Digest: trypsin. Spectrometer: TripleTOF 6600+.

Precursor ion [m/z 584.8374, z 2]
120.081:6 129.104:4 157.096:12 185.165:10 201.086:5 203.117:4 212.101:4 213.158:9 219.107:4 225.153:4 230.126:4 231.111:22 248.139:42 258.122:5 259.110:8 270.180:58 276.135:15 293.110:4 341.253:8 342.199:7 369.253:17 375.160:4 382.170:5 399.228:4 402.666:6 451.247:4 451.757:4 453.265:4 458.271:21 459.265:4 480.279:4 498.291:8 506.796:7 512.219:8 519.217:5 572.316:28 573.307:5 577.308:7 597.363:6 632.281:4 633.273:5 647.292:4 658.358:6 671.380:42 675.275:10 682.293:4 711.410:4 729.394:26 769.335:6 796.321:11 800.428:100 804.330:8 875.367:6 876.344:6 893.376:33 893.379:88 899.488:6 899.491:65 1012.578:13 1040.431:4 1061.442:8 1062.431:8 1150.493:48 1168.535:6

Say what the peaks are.
458.271 y4
572.316 y5
671.380 y6
800.428 y7
899.491 y8
1012.578 y9
506.796 y9²⁺
157.096 b2
270.180 b3
369.253 b4
498.291 b5
597.363 b6
711.410 b7
480.279 b5-H2O
129.104 a2
341.253 a4
185.165 internal-VL-CO
212.101 internal-NP
213.158 internal-VL

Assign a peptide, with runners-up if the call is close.
GVLVEVNPSVR
Confidence: 99%

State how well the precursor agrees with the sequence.
The calculated m/z comes out at 584.8379, for an error of -0.8 ppm.

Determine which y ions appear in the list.
y4, y5, y6, y7, y8 and y9.

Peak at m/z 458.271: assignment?
The signal at m/z 458.271 is annotated y4: the last 4 residues (PSVR), charge 1+.

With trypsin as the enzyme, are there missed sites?
No missed cleavages.